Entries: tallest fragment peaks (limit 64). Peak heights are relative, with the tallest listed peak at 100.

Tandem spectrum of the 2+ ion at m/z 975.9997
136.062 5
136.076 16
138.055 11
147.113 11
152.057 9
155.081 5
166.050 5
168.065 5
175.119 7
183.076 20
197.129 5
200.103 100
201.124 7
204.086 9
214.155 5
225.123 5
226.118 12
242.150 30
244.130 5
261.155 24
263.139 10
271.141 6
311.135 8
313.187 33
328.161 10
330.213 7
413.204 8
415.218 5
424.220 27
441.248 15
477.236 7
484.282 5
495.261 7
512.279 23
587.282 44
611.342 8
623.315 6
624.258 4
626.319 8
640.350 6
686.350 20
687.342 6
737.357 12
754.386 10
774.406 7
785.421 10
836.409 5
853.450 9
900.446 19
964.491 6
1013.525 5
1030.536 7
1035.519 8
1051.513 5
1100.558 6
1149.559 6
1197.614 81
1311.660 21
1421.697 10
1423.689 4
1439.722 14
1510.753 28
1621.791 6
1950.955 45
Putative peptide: AQIQAQNPSIDVVYYNK (99%)
Modified residues: none
Precursor error: +0.1 ppm
Intensity explained: 75%
Bonds covered: 15 of 16
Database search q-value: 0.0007
Order not shown by the fragments: A1-Q2
Marked peaks:
immonium Y	136.08
y1	147.11
b2-NH3	183.08
b2	200.10
int. SI	201.12
int. QI-CO	214.16
int. QI	242.15
y2-NH3	244.13
y2	261.16
int. VY	263.14
b3	313.19
int. QAQ	328.16
int. PSID	413.20
int. SIDV	415.22
y3	424.22
b4	441.25
int. DVVY	477.24
b5-NH3	495.26
b5	512.28
y4	587.28
int. PSIDVV	611.34
b6-NH3	623.32
y5	686.35
b7-NH3	737.36
b7	754.39
y6	785.42
y7	900.45
y8	1013.53
y9	1100.56
b11-NH3	1149.56
y10	1197.61
y11	1311.66
y12-H2O	1421.70
y12	1439.72
y13	1510.75
y14-NH3	1621.79

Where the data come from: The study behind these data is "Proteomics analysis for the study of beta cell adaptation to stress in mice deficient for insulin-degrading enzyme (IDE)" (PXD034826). Sample: Mus musculus. Recorded for this sample: strain: NOD; material: pancreatic islets. Digestion protease: trypsin. Recorded on timsTOF. These are deconvoluted peaks, so an ion of higher charge, the precursor included, can appear at its 1+ m/z.